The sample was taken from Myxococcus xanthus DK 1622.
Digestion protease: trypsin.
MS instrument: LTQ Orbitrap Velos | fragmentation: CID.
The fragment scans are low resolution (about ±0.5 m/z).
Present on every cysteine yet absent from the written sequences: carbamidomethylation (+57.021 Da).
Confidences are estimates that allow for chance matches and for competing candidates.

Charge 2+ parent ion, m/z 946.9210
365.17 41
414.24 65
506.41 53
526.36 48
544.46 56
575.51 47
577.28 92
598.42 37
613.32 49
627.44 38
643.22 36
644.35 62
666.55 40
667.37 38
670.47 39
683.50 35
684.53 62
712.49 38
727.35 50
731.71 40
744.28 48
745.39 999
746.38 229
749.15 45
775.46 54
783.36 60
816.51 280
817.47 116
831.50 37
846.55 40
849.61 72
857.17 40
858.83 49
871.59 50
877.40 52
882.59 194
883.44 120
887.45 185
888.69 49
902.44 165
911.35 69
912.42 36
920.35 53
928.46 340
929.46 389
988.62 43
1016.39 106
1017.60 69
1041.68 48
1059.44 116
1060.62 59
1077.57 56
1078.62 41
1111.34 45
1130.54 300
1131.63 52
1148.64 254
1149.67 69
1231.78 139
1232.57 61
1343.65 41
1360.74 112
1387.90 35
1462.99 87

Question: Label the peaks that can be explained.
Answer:
y4+	506.41
y5+ +A	577.28
y7+ +PA	745.39
y8+ +A	816.51
y9+ +A	887.45
y10+ +E	1016.39
y12+ +SQ	1231.78
y13+ +E	1360.74
y18++	882.59
b8+	749.15
b9+ +Q	877.40
b11+ +EA	1077.57
b12+ +A	1148.64
y7-H2O+	727.35
y13-NH3+	1343.65
b5-H2O+	414.24
b7-H2O+	644.35
b11-H2O+	1059.44
b12-H2O+	1130.54
y7+ M+1	746.38
y8+ M+1	817.47
b11-H2O+ M+1	1060.62
b11+ M+1	1078.62
b12+ M+1	1149.67

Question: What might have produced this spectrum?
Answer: ESSGATESQEAAPAATEEK
Est. probability: 99%

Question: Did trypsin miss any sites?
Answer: It has none.

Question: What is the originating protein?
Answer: Lipoprotein (MXAN_4956, Q1D2L1), residues 60 to 78.

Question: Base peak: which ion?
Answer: m/z: 745.39 | Ion: y7+ | Description: the last 7 residues (PAATEEK), charge 1+

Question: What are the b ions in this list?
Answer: b8, b9, b11 and b12.